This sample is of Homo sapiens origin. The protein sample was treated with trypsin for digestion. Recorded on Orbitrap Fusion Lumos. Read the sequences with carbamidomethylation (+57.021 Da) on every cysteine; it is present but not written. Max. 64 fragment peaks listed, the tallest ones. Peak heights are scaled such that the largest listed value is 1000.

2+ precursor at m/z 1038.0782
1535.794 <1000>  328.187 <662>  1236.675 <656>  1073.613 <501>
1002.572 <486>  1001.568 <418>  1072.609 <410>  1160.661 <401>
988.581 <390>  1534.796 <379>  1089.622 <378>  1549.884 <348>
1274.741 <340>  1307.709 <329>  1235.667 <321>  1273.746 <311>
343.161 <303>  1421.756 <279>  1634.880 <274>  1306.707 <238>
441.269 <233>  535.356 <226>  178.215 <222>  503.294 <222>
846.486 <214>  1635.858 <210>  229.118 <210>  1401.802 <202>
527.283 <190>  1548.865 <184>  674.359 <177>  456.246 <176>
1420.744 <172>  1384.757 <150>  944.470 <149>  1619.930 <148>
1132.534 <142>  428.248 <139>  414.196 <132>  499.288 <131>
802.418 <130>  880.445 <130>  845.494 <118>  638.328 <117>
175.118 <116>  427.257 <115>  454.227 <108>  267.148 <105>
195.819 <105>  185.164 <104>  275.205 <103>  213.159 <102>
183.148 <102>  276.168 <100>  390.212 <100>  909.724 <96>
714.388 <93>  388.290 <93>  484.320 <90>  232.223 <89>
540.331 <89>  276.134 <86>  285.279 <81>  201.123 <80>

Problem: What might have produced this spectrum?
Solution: GGLDLAFQLATPNEIFLKK (99%)

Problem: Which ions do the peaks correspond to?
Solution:
mz,ion
275.205,y2
343.161,b4
388.290,y3
428.248,a5
454.227,int(PNEI)
456.246,b5
499.288,a6
527.283,b6
535.356,y4
674.359,b7
802.418,b8
988.581,y8
1072.609,y9-NH3
1073.613,y9-NH3 13C
1089.622,y9
1160.661,y10
1273.746,y11
1274.741,y11 13C
1384.757,y12-NH3
1401.802,y12
1548.865,y13
1619.930,y14
Likely interfering peptide: LDVLVNNAYAGVQTILNTR [z=2] - y1 175.118, b2 229.118, y2 276.168, b3 328.187, b4 441.269, y4 503.294, y9 1001.568, y11 1235.667, y12 1306.707, y13 1420.744, y14 1534.796